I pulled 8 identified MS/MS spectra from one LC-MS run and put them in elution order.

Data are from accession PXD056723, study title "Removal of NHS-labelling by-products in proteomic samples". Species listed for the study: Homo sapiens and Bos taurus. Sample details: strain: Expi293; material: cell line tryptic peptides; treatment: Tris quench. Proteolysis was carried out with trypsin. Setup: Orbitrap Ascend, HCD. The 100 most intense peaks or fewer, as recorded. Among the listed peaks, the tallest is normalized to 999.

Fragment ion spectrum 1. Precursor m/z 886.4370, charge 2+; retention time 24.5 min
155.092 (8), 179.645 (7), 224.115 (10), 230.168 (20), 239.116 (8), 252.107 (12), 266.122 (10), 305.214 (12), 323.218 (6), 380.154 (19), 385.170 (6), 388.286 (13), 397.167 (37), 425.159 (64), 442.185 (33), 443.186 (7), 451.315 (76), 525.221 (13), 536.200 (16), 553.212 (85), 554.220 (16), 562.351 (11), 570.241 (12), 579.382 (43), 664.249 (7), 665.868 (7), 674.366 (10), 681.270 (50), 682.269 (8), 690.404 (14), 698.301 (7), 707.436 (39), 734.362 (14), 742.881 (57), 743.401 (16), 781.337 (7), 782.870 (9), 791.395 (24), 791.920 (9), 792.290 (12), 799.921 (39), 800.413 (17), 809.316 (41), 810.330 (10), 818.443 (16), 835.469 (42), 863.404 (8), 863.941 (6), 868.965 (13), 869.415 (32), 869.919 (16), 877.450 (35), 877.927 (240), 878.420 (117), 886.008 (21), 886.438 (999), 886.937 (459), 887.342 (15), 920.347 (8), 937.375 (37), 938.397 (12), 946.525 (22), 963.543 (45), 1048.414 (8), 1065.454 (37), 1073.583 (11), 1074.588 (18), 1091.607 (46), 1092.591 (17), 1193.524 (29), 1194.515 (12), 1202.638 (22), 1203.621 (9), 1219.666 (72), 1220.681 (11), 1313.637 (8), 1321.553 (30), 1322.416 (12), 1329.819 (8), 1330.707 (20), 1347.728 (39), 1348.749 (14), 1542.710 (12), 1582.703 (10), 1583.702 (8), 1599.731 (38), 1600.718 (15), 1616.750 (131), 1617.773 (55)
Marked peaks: [(451.315, "y1"), (579.382, "y2"), (707.436, "y3"), (963.543, "y5"), (1091.607, "y6"), (1219.666, "y7"), (1347.728, "y8"), (674.366, "y8++"), (742.881, "y9++"), (799.921, "y10++"), (425.159, "b3"), (553.212, "b4"), (681.270, "b5"), (937.375, "b7"), (1065.454, "b8"), (1193.524, "b9"), (1321.553, "b10"), (562.351, "y2-NH3"), (690.404, "y3-NH3"), (946.525, "y5-NH3"), (1074.588, "y6-NH3"), (1202.638, "y7-NH3"), (1330.707, "y8-NH3"), (665.868, "y8-NH3++"), (791.395, "y10-NH3++"), (536.200, "b4-NH3"), (664.249, "b5-NH3"), (792.290, "b6-NH3"), (920.347, "b7-NH3"), (1048.414, "b8-NH3"), (397.167, "a3"), (525.221, "a4"), (877.450, "precursor-H2O++"), (877.927, "precursor-NH3++"), (886.438, "precursor++"), (224.115, "NH-CO internal"), (252.107, "NH internal"), (266.122, "HQ internal"), (305.214, "tag ion"), (554.220, "b4 isotope"), (682.269, "b5 isotope"), (886.937, "precursor++ isotope")]
Candidate sequences: {"(ac)-MNHQQQQQQQK(tmtpro)": "very strong"}

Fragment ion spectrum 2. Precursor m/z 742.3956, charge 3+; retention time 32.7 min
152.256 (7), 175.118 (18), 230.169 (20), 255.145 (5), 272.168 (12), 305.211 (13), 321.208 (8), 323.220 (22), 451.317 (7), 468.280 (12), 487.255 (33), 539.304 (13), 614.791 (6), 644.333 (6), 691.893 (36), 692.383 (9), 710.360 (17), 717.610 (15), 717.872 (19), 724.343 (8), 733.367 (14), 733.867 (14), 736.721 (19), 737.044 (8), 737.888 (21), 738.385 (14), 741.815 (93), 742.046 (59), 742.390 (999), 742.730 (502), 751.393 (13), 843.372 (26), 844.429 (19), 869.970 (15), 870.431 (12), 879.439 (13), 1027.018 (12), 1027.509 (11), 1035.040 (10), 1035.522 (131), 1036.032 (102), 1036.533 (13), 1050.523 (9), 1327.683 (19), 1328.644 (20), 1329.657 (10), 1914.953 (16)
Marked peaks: [(175.118, "y1"), (272.168, "y2"), (487.255, "y4"), (737.888, "y11++"), (879.439, "y14++"), (468.280, "b1"), (539.304, "b2"), (751.393, "b4"), (691.893, "b7++"), (869.970, "b11++"), (255.145, "y2-NH3"), (870.431, "y14-H2O++"), (733.367, "b4-H2O"), (736.721, "precursor-NH3+++"), (742.390, "precursor+++"), (305.211, "tag ion"), (738.385, "y11++ isotope"), (742.730, "precursor+++ isotope")]
Candidate sequences: {"(tmtpro)-YAPDK(tmtpro)QAPGSDSQPR": "strong"}

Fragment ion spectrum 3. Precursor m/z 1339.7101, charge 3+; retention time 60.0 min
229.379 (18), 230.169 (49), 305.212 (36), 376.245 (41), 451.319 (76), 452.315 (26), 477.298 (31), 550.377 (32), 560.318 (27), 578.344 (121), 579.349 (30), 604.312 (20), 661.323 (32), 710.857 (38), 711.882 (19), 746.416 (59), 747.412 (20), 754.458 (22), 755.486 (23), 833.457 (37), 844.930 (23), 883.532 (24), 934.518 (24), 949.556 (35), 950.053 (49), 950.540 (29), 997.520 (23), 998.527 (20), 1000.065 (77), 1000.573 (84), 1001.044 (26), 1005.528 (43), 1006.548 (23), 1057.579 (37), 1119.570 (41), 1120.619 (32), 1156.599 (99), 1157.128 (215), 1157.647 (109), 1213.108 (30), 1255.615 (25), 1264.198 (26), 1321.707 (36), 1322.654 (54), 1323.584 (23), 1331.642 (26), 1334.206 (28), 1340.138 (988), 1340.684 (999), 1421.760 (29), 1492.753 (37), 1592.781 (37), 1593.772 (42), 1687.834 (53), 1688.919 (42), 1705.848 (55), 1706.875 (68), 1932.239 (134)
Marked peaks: [(451.319, "y1"), (550.377, "y2"), (883.532, "y5"), (949.556, "y11++"), (1000.065, "y12++"), (1057.579, "y13++"), (376.245, "b1"), (477.298, "b2"), (578.344, "b3"), (833.457, "b6"), (934.518, "b7"), (1005.528, "b8"), (1119.570, "b9"), (1592.781, "b14"), (305.212, "tag ion"), (579.349, "b3 isotope"), (950.053, "y11++ isotope"), (1000.573, "y12++ isotope"), (1593.772, "b14 isotope")]
Candidate sequences: {"(tmtpro)-ATTPASTANSDVATIPTDTPLK(tmtpro)EENEGFVK(tmtpro)": "strong"}

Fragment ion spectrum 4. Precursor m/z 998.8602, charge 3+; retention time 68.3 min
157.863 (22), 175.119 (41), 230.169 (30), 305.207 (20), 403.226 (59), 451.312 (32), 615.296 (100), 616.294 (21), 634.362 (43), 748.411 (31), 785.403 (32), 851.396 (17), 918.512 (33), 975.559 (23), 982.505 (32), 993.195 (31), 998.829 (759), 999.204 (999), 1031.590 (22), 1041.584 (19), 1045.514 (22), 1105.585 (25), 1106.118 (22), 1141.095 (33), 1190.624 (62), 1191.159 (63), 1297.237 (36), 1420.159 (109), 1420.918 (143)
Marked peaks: [(175.119, "y1"), (403.226, "y3"), (615.296, "y5"), (785.403, "y7"), (1045.514, "y9"), (982.505, "y14++"), (634.362, "b3"), (748.411, "b4"), (918.512, "b6"), (1031.590, "b7"), (975.559, "b12++"), (1105.585, "b14++"), (1141.095, "b15++"), (1190.624, "b16++"), (993.195, "precursor-NH3+++"), (616.294, "y5 isotope")]
Candidate sequences: {"(tmtpro)-TLDNVAIVEEEK(tmtpro)MEAVPDVER": "strong"}

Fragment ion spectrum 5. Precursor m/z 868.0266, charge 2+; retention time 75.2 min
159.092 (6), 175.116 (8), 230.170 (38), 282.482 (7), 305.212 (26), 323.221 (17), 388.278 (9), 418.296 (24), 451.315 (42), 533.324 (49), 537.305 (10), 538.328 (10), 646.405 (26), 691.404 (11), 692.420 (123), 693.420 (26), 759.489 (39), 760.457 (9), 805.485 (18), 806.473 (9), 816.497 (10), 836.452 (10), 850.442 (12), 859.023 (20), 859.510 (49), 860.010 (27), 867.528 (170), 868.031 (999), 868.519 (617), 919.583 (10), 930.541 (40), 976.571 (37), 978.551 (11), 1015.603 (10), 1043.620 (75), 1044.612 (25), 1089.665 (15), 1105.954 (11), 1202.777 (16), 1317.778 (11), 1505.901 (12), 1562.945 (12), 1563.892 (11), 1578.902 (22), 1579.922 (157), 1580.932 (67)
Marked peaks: [(451.315, "y1"), (692.420, "y4"), (976.571, "y7"), (1089.665, "y8"), (1317.778, "y10"), (418.296, "b1"), (533.324, "b2"), (646.405, "b3"), (759.489, "b4"), (816.497, "b5"), (930.541, "b6"), (1043.620, "b7"), (859.023, "precursor-H2O++"), (859.510, "precursor-NH3++"), (868.031, "precursor++"), (305.212, "tag ion"), (693.420, "y4 isotope"), (860.010, "precursor-NH3++ isotope")]
Candidate sequences: {"(tmtpro)-LDLLGNLPGSK(tmtpro)": "very strong"}

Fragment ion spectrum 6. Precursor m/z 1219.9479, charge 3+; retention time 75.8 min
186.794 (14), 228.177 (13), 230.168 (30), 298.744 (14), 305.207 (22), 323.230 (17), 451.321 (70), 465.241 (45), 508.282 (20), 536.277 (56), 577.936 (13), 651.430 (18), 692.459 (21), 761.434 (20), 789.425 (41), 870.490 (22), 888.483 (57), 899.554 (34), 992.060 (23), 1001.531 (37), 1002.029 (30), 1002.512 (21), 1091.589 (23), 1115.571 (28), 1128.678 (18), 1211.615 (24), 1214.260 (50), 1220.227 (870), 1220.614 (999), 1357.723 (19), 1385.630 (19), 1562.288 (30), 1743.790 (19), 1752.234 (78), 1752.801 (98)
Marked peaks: [(451.321, "y1"), (651.430, "y3"), (899.554, "y5"), (870.490, "y12++"), (1001.531, "y14++"), (1115.571, "y16++"), (465.241, "b1"), (536.277, "b2"), (789.425, "b5"), (888.483, "b6"), (508.282, "a2"), (1214.260, "precursor-NH3+++"), (1002.029, "y14++ isotope")]
Candidate sequences: {"(tmtpro)-C(cam)APGVVGPAEADIDFDIIRNDNDTFTVK(tmtpro)": "strong"}

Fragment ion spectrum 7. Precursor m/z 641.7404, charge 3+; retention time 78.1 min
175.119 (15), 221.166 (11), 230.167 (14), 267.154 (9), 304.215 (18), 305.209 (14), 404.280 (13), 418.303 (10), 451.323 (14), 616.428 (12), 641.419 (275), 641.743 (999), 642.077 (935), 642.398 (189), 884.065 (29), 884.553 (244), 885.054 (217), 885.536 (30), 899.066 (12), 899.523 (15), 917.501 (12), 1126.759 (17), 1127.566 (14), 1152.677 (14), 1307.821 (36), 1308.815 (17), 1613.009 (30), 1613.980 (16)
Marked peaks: [(175.119, "y1"), (304.215, "y2++"), (1307.821, "y8"), (404.280, "b1"), (616.428, "b3"), (641.743, "precursor+++"), (642.077, "precursor+++ isotope"), (1308.815, "y8 isotope")]
Candidate sequences: {"(tmtpro)-VVLPTFILEK(tmtpro)R": "strong"}

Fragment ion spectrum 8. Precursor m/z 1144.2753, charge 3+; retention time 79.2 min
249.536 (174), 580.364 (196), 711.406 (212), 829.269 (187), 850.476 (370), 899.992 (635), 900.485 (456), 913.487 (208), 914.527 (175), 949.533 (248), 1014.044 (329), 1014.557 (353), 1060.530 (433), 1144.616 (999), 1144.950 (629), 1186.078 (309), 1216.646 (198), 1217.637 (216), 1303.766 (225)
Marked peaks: [(580.364, "y2"), (711.406, "y3"), (913.487, "y5"), (1216.646, "y8"), (850.476, "b10++"), (899.992, "b11++"), (949.533, "b12++"), (1014.044, "b13++")]
Candidate sequences: {"(tmtpro)-IK(tmtpro)WGDAGAEYVVESTGVFTTMEK(tmtpro)": "strong"}